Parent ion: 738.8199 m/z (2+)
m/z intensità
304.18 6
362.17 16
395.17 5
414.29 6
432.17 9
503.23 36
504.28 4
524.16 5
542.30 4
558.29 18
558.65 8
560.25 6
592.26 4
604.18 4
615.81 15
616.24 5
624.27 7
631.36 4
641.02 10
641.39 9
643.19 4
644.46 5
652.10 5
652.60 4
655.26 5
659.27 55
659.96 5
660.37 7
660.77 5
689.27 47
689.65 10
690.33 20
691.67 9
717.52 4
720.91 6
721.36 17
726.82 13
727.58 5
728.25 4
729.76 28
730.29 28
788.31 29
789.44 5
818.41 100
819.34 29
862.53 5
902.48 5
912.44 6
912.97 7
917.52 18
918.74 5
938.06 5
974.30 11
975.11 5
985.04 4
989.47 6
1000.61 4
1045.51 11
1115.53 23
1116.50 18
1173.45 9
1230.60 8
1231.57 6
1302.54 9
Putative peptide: MDDPTVEWAQER (prob. 0.99)
Mods: none
Calculated mass: 1475.6351 Da
Mass error: -6.7 ppm
Protein: Eukaryotic peptide chain release factor GTP-binding subunit (AB1Y20_011655, A0AB34IKF1)
Organism: Prymnesium parvum
Observed mass: 1475.625 Da
Order taken from the database: M1-D2, P4-T5
Ions assigned: [(304.18, "y2"), (362.17, "b3"), (414.29, "y3-H2O"), (432.17, "y3"), (503.23, "y4"), (504.28, "y4 isotope"), (542.30, "b5-H2O"), (558.29, "y9++"), (560.25, "b5"), (615.81, "y10++"), (631.36, "a6"), (659.27, "b6"), (689.27, "y5"), (729.76, "precursor-H2O++"), (788.31, "b7"), (789.44, "b7 isotope"), (818.41, "y6"), (819.34, "y6 isotope"), (917.52, "y7"), (974.30, "b8"), (975.11, "b8 isotope"), (1000.61, "y8-H2O"), (1045.51, "b9"), (1115.53, "y9"), (1116.50, "y9 isotope"), (1173.45, "b10"), (1230.60, "y10"), (1231.57, "y10 isotope"), (1302.54, "b11")]

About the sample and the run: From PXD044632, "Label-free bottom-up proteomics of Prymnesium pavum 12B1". Species of origin: Prymnesium parvum. Enzyme used for proteolysis: trypsin. Acquisition: CID on Orbitrap Fusion. Expect fragment mass errors of up to 0.5 m/z.